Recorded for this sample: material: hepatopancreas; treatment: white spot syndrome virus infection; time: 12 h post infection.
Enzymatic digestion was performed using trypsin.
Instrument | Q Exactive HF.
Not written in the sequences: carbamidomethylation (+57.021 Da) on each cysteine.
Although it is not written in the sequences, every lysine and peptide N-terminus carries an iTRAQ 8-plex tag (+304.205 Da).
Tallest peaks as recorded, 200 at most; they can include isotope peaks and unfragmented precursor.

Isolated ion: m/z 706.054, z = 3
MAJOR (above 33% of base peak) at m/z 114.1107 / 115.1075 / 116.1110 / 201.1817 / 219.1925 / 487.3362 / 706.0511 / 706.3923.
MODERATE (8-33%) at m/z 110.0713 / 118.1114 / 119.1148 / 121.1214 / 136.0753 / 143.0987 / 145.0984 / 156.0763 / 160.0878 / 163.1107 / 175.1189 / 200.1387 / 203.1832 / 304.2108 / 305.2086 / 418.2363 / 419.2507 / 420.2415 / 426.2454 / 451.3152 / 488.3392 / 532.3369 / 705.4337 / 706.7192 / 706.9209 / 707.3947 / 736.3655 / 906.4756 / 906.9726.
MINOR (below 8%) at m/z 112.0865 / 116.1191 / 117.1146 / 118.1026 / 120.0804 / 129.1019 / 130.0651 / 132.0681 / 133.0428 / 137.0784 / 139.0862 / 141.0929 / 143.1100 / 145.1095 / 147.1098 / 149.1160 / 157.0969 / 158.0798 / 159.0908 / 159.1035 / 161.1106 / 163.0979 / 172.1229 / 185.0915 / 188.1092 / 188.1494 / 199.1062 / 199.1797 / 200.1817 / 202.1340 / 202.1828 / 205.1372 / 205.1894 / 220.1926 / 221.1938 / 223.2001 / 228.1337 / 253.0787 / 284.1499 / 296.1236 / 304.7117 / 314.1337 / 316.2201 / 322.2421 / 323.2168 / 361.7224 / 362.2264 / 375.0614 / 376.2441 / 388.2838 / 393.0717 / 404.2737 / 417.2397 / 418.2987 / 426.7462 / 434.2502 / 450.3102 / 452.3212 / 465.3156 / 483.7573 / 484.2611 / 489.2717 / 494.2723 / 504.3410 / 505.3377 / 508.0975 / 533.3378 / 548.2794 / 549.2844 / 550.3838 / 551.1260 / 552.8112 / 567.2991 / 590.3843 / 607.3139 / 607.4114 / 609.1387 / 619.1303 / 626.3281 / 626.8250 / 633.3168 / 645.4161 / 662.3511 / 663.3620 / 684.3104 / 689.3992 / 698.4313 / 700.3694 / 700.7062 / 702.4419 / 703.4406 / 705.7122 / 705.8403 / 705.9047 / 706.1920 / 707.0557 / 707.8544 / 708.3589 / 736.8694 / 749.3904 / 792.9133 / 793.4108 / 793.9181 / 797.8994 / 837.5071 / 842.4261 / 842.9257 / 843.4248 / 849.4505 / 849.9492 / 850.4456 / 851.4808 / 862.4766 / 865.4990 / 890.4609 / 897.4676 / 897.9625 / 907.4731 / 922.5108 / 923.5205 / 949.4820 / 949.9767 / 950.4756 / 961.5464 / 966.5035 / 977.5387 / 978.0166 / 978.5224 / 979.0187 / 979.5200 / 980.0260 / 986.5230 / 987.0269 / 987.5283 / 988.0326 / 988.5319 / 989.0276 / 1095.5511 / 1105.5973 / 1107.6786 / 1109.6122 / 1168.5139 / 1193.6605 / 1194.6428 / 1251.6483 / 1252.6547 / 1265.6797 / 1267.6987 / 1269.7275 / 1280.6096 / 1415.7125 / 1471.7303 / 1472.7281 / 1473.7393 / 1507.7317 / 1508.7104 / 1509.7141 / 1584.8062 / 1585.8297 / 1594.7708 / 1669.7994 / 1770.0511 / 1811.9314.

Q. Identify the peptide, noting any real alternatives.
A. NIIGYGVEDEDRK
Estimated probability: 0.99

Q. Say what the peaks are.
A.
451.3152: y1
607.4114: y2
304.2108: y2^2+
361.7224: y3^2+
851.4808: y4
426.2454: y4^2+
966.5035: y5
483.7573: y5^2+
1095.5511: y6
548.2794: y6^2+
1194.6428: y7
1251.6483: y8
626.3281: y8^2+
707.8544: y9^2+
1471.7303: y10
736.3655: y10^2+
1584.8062: y11
792.9133: y11^2+
849.4505: y12^2+
419.2507: b1
532.3369: b2
645.4161: b3
702.4419: b4
865.4990: b5
922.5108: b6
1265.6797: b9
1509.7141: b11
590.3843: y2-NH3
417.2397: y4-H2O^2+
949.4820: y5-NH3
504.3410: a2
837.5071: a5
700.3694: precursor-NH3^3+
706.0511: precursor^3+
112.0865: imm(R-NH3)
136.0753: imm(Y)
305.2086: cleaved tag
114.1107: tag reporter
115.1075: tag reporter
116.1110: tag reporter
116.1191: tag reporter
117.1146: tag reporter
118.1026: tag reporter
118.1114: tag reporter
119.1148: tag reporter
121.1214: tag reporter
137.0784: imm(Y) isotope
304.7117: y2^2+ isotope
362.2264: y3^2+ isotope
426.7462: y4^2+ isotope
452.3212: y1 isotope
484.2611: y5^2+ isotope
533.3378: b2 isotope
626.8250: y8^2+ isotope
700.7062: precursor-NH3^3+ isotope
703.4406: b4 isotope
708.3589: y9^2+ isotope
736.8694: y10^2+ isotope
793.4108: y11^2+ isotope
793.9181: y11^2+ 2nd isotope
849.9492: y12^2+ isotope
850.4456: y12^2+ 2nd isotope
923.5205: b6 isotope
1252.6547: y8 isotope
1472.7281: y10 isotope
1473.7393: y10 2nd isotope